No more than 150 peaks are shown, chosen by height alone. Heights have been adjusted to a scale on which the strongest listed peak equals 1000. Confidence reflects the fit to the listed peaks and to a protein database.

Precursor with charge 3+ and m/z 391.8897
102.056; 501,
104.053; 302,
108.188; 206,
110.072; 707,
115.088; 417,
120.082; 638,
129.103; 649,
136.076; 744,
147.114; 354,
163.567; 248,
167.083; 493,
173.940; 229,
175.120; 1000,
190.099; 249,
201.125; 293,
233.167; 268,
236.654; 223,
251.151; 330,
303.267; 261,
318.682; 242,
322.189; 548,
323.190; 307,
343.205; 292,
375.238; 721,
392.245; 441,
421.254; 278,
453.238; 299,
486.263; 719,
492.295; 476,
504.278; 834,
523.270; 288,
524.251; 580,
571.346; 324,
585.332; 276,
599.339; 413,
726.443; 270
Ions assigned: 175.12 = y1; 375.24 = y3; 504.28 = y4; 523.27 = y9++; 486.26 = b4; 599.34 = b5; 571.35 = a5; 102.06 = imm. E
Best match: KIDELAESIR (almost certain, 99%)
Modifications: none
Monoisotopic mass: 1172.6401 Da
Precursor error: +6.1 ppm
Bonds covered: 6 of 9
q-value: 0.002
Organism: Acididesulfobacillus acetoxydans
Observed mass: 1172.647 Da
Order taken from the database: I2-E4, S8-I9

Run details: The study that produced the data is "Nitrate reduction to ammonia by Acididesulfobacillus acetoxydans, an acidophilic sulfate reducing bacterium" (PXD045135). Sample source (organism): Acididesulfobacillus acetoxydans. Sample details: strain: DSM 29876; material: cells; medium: anoxic basal medium with glycerol and yeast extract; time: mid-exponential phase; treatment: nitrate as electron acceptor (20 mM nitrate). Digested with trypsin. Setup: Orbitrap Exploris 480, HCD.